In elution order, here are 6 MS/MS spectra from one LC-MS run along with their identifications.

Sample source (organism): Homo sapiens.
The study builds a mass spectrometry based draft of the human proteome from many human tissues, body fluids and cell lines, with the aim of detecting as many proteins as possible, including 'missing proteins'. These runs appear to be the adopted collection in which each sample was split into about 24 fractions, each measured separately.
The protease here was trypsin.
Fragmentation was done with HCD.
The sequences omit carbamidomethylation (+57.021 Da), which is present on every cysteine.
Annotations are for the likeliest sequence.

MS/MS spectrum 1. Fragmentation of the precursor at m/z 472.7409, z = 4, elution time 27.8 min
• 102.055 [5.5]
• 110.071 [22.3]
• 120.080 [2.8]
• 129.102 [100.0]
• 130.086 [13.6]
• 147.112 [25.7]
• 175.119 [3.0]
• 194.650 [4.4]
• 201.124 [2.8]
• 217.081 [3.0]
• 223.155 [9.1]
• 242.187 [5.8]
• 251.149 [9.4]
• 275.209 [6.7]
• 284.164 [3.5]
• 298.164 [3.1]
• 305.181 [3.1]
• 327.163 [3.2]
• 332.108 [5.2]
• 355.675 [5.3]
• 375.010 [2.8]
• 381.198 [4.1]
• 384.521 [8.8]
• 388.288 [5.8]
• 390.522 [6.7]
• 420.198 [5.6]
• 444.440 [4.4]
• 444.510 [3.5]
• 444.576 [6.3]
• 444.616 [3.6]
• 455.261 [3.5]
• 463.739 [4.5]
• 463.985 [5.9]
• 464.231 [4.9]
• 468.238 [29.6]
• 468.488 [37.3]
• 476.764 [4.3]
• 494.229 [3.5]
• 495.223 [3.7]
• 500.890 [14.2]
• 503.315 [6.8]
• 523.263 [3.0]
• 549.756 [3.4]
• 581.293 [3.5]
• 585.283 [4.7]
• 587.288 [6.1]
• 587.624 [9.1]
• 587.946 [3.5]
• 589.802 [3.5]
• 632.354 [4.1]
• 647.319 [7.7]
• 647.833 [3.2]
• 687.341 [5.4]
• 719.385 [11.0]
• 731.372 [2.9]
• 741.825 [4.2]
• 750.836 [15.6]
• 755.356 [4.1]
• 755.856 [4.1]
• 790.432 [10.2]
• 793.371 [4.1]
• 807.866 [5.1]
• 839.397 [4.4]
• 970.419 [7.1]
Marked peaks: 102.055 Imm-E, 110.071 Imm-H, 129.102 y1-H2O, 130.086 y1-NH3, 147.112 y1, 194.650 y3++, 217.081 internal SE, 223.155 a2, 242.187 internal LK, 251.149 b2, 275.209 y2, 298.164 b5++, 332.108 internal SED, 355.675 b6++, 388.288 y3, 390.522 b10+++, 420.198 b7++, 468.238 precursor-H2O++++, 468.488 precursor-NH3++++, 500.890 b13+++, 503.315 y4, 549.756 b9++, 581.293 b15+++, 585.283 b10++, 589.802 y10++, 632.354 y5, 647.319 y11++, 719.385 y6, 741.825 b13-H2O++, 750.836 b13++, 755.356 y13++, 755.856 y13++ M+1, 790.432 y7, 839.397 b7, 970.419 b8
Candidates:
* HLKSEDEMKASEDLKK (99%)
Modified residues: none
Explained intensity: 77%

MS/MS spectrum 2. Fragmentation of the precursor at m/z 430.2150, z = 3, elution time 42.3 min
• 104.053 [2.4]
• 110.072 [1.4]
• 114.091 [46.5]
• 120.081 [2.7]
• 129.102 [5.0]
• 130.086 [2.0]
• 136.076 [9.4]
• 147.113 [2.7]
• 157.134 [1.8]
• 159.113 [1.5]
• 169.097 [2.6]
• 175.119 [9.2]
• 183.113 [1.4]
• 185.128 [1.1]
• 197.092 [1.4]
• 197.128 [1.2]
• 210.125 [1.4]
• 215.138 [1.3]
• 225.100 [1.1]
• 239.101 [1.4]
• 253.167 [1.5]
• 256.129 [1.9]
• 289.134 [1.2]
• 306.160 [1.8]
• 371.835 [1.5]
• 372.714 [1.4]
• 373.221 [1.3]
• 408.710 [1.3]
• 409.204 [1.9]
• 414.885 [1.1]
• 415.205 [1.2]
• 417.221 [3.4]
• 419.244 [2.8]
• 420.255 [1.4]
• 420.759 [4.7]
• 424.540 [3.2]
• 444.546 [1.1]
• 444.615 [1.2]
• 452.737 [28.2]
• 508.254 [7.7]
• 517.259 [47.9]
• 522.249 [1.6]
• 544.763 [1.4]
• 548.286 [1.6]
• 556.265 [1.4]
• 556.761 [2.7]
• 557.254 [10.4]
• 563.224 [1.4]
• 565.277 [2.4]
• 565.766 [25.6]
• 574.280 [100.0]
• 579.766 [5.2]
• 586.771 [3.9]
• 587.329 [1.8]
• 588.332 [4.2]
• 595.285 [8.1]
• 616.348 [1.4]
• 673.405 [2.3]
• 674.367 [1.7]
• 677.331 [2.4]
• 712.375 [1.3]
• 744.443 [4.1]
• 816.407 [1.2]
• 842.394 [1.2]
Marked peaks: 104.053 Imm-M, 114.091 a1, 175.119 y1, 210.125 y3++, 239.101 b2-NH3, 256.129 b2, 289.134 y2-NH3, 306.160 y2, 408.710 y6-NH3++, 417.221 y6++, 419.244 y3, 424.540 precursor-NH3+++, 452.737 y7++, 508.254 y8-H2O++, 517.259 y8++, 548.286 y4, 565.277 y9-H2O++, 565.766 y9-NH3++, 574.280 y9++, 595.285 b5-NH3, 677.331 y5, 816.407 y6-NH3
Candidates:
* (ac)-VNEAREELMR (99%)
Modified residues: acetylation on the N-terminus
Explained intensity: 75%

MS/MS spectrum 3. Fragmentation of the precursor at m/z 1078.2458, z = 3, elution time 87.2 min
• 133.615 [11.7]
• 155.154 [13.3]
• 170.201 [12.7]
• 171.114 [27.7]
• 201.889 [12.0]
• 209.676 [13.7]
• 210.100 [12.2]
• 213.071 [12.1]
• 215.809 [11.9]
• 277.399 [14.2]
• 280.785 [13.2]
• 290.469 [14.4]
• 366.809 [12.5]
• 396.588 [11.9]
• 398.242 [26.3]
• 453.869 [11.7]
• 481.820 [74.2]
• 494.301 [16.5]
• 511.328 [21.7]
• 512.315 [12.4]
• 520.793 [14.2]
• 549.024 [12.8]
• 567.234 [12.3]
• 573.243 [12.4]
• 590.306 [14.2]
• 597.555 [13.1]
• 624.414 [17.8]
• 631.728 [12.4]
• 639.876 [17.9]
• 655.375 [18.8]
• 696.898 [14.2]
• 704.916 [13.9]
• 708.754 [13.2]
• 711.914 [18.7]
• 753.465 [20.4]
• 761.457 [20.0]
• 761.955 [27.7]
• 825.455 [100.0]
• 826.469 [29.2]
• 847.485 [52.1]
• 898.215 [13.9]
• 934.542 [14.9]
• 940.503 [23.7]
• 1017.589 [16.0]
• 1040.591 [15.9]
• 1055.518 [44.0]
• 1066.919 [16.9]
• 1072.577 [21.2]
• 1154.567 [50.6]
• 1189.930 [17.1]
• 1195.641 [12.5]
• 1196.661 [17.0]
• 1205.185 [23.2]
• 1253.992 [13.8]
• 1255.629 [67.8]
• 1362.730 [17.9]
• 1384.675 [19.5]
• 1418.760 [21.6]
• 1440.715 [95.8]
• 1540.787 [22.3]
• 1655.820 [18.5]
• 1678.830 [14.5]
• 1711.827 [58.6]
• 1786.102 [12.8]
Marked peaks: 171.114 b1, 398.242 b3, 494.301 y4, 511.328 b4, 624.414 b5, 655.375 b11++, 711.914 b12++, 753.465 b6, 761.457 b13++, 761.955 b13++ M+1, 825.455 y7, 847.485 b15++, 1055.518 y9, 1072.577 precursor-NH3+++, 1154.567 y10, 1195.641 b22-H2O++, 1196.661 b10, 1255.629 y11, 1440.715 y13, 1711.827 y16
Candidates:
* (ac)-KNIILEEGKEILVGDVGQTVDDPYATFVK (99%)
Modified residues: acetylation on the N-terminus
Explained intensity: 50%

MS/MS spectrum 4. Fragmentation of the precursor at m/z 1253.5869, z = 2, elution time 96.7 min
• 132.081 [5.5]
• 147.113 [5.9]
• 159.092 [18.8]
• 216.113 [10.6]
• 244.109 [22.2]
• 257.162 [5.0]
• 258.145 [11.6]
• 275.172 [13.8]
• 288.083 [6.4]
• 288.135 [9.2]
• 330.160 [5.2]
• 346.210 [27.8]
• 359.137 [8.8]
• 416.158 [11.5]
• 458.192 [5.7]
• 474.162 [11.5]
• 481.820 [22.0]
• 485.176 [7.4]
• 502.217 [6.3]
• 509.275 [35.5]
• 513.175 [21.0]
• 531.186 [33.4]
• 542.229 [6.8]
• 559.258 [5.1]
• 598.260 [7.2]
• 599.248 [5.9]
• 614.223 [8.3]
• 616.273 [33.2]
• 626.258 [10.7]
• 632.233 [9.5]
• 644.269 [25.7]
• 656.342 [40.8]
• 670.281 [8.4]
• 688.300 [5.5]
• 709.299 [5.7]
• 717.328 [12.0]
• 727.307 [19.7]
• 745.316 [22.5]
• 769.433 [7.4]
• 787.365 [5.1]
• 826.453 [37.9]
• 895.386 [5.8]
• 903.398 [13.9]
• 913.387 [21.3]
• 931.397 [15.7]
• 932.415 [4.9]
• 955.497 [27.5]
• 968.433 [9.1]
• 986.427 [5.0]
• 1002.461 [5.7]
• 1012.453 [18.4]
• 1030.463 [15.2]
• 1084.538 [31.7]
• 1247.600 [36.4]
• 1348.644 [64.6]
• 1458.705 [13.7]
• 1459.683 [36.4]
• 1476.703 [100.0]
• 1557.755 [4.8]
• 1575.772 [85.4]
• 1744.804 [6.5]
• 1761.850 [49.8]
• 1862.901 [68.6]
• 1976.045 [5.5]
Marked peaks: 147.113 y1, 159.092 Imm-W, 216.113 a2, 244.109 b2, 257.162 y2-H2O, 258.145 y2-NH3, 275.172 y2, 288.083 internal GDD, 288.135 internal TW, 346.210 y3, 359.137 internal WGD, 416.158 b4, 474.162 internal WGDD, 509.275 y4, 513.175 b5-H2O, 531.186 b5, 616.273 a6, 626.258 b6-H2O, 644.269 b6, 656.342 y5, 727.307 b7-H2O, 745.316 b7, 769.433 y6, 826.453 y7, 903.398 a8, 913.387 b8-H2O, 931.397 b8, 955.497 y8, 1012.453 b9-H2O, 1030.463 b9, 1084.538 y9, 1247.600 y10, 1348.644 y11, 1458.705 y12-H2O, 1459.683 y12-NH3, 1476.703 y12, 1557.755 y13-H2O, 1575.772 y13, 1761.850 y14, 1862.901 y15
Candidates:
* GWGDDITWVQTYEEGLFYAQK (99%)
Modified residues: none
Explained intensity: 86%

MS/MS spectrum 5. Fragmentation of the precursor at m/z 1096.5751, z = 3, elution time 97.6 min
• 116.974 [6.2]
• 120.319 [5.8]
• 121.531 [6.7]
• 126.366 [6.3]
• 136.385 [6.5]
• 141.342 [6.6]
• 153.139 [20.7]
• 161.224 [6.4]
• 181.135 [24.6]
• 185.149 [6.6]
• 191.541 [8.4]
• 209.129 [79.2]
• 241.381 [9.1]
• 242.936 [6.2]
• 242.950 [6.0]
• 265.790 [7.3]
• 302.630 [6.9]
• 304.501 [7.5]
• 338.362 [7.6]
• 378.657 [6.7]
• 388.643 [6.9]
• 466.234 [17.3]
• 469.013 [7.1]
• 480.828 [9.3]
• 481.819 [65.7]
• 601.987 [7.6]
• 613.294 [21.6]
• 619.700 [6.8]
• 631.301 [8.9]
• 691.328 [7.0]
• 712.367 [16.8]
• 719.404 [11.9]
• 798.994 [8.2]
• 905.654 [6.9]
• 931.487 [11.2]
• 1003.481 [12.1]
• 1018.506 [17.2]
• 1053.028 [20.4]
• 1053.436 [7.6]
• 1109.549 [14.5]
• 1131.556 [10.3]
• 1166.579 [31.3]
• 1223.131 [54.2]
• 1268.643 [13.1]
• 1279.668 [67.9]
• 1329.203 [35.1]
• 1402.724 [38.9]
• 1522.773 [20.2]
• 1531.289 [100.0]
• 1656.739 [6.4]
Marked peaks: 209.129 b2-H2O, 466.234 y8++, 613.294 b5-H2O, 631.301 b5, 712.367 b6-H2O, 1003.481 y17++, 1018.506 y9, 1053.028 y18++, 1109.549 y19++, 1166.579 y20++, 1223.131 y21++, 1268.643 y11, 1279.668 y22++, 1329.203 y23++, 1402.724 y24++, 1522.773 y26-NH3++, 1531.289 y26++
Candidates:
* (ac)-LAEQFVLLNLVYETTDKHLSPDGQYVPR (90%)
Modified residues: acetylation on the N-terminus
Explained intensity: 63%

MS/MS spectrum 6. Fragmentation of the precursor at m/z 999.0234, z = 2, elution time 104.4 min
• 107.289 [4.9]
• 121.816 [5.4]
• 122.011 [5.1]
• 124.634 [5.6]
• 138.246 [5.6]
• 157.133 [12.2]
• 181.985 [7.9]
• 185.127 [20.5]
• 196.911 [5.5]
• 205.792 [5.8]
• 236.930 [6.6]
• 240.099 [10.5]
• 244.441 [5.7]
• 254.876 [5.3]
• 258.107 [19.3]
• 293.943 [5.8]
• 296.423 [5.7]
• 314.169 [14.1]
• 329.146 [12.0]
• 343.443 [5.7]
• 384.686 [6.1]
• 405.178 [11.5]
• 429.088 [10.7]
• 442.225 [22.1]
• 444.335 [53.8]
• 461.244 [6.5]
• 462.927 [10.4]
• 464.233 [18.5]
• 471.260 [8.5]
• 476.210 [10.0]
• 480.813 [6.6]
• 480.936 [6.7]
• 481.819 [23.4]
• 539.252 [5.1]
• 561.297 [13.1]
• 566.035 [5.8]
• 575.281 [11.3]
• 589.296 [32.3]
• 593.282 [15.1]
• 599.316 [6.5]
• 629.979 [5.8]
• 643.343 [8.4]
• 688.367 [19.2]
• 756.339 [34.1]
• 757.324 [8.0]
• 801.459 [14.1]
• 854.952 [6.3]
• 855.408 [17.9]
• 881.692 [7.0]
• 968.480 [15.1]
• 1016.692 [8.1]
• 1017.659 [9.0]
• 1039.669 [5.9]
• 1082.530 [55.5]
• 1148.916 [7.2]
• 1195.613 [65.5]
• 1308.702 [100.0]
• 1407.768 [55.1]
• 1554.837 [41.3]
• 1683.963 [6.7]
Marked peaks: 157.133 a2, 185.127 b2, 240.099 internal EQ-H2O, 258.107 internal EQ, 314.169 b3, 329.146 internal AEQ, 405.178 internal EQF, 442.225 b4, 464.233 y4, 476.210 internal AEQF, 561.297 a5, 589.296 b5, 593.282 y5, 688.367 b6, 756.339 y6, 855.408 y7, 968.480 y8, 1082.530 y9, 1195.613 y10, 1308.702 y11, 1407.768 y12, 1554.837 y13
Candidates:
* LAEQFVLLNLVYETTDK with an M+1 precursor (90%)
Modified residues: none
Explained intensity: 65%